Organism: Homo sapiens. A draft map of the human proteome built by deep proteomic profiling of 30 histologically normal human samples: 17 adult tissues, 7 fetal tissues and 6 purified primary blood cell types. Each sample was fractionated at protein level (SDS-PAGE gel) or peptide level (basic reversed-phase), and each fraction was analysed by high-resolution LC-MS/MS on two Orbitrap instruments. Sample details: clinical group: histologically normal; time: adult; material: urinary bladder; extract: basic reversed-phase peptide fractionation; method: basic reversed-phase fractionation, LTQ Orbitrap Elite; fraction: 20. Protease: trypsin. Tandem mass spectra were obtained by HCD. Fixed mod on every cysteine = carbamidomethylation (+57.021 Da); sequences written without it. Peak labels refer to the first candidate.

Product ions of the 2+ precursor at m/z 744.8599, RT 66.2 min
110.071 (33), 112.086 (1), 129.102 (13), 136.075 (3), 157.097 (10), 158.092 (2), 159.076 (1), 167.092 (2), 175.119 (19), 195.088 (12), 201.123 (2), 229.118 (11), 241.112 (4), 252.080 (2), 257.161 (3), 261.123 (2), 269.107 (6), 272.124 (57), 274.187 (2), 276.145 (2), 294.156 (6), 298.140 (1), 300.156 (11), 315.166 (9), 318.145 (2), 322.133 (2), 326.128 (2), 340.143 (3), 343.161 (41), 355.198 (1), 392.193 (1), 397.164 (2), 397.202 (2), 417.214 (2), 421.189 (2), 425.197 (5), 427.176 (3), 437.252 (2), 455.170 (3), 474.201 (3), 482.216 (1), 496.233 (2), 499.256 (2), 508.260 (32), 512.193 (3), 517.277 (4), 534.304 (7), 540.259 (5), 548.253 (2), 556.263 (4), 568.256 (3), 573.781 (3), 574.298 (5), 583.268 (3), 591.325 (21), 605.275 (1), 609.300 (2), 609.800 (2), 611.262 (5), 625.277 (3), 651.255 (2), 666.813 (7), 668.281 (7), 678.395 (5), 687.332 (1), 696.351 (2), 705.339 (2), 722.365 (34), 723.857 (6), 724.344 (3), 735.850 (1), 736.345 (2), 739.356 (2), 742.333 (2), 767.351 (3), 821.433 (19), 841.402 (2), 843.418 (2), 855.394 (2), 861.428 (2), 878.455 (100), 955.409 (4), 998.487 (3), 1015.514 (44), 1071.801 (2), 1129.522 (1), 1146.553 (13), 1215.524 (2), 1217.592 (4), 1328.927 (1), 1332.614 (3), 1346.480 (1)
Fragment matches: y1 +R 175.119; y2 +V 274.187; y3 +Y 437.252; y4 +P 534.304; y5 +G 591.325; y6 +M 722.365; y7 +V 821.433; y8 +G 878.455; y9 +H 1015.514; y9++ 508.260; y10 +M 1146.553; y10++ 573.781; y11 +A 1217.592; y11++ 609.300; y12 +D 1332.614; y12++ 666.813; b1 +(carb)-I 157.097; b2 +D 272.124; b3 +A 343.161; b4 +M 474.201; b5 +H 611.262; b6 +G 668.281; b7 +V 767.351; b9 +MG 955.409; b11 +PY 1215.524; y1-NH3 158.092; y2-NH3 257.161; y4-NH3 517.277; y5-NH3 574.298; y6-NH3 705.339; y8-NH3 861.428; y9-NH3 998.487; y10-NH3 1129.522; a1 129.102; a3 315.166; a5 583.268; a7 739.356; precursor-H2O++ 735.850; precursor-NH3++ 736.345; internal HG-CO 167.092; internal HG 195.088; internal MH-CO 241.112; internal PY 261.123; internal MH 269.107; internal HGV 294.156; internal GPY 318.145; internal MHG 326.128; internal AMH 340.143; internal AMHG 397.164; internal GPYV 417.214; internal MHGV 425.197; internal DAMH 455.170; imm(H) 110.071; imm(R-NH3) 112.086; imm(Y) 136.075; y11++ isotope 609.800
Proposed peptide: (carb)-IDAMHGVMGPYVR
Match confidence: firm
Formula: C64H101N19O18S2
Precursor mass error: +2.6 ppm
Matched intensity: 86%
Cleavages seen: 12 of 12
Neutral mass: 1487.705 Da
Residues whose order the peaks leave open: none